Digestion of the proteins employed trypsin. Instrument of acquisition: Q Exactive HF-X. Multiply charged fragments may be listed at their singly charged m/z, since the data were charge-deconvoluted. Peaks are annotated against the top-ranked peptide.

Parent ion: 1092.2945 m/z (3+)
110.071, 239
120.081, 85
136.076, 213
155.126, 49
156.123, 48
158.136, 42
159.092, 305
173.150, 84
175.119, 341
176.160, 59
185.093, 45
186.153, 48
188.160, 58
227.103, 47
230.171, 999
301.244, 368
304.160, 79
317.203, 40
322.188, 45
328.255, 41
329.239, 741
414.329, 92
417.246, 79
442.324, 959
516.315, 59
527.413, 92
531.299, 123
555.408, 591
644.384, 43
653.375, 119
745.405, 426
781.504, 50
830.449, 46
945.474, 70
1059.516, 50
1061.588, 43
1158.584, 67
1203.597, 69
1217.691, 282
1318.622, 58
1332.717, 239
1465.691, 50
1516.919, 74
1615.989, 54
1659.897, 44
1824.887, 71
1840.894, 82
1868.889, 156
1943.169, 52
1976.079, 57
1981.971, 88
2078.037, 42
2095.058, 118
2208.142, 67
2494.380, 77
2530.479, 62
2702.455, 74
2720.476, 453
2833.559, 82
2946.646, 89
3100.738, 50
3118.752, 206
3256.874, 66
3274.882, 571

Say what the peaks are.
175.119: y1, 322.188: y2, 745.405: y5, 1217.691: y7, 1332.717: y8, 1659.897: y11, 830.449: y11 2+, 2494.380: y17, 2720.476: y19, 2833.559: y20, 2946.646: y21, 329.239: b1, 442.324: b2, 555.408: b3, 781.504: b5, 1516.919: b10, 1615.989: b11, 1943.169: b14, 2530.479: b17, 2702.455: y19-H2O, 301.244: a1, 414.329: a2, 527.413: a3, 3274.882: precursor, 227.103: int. PE, 120.081: imm(F), 136.076: imm(Y), 230.171: whole tag

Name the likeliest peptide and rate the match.
[TMT6plex]-VLLPEYGGTK[TMT6plex]VVLDDK[TMT6plex]DYFLFR
Chance of being right: 99%
Runners-up: -

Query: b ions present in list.
b1, b2, b3, b5, b10, b11, b14 and b17.

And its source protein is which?
10 kDa heat shock protein, mitochondrial (HSPE1, P61604), residues 71 to 92.

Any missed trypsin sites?
Yes, 2: after K10 and K16.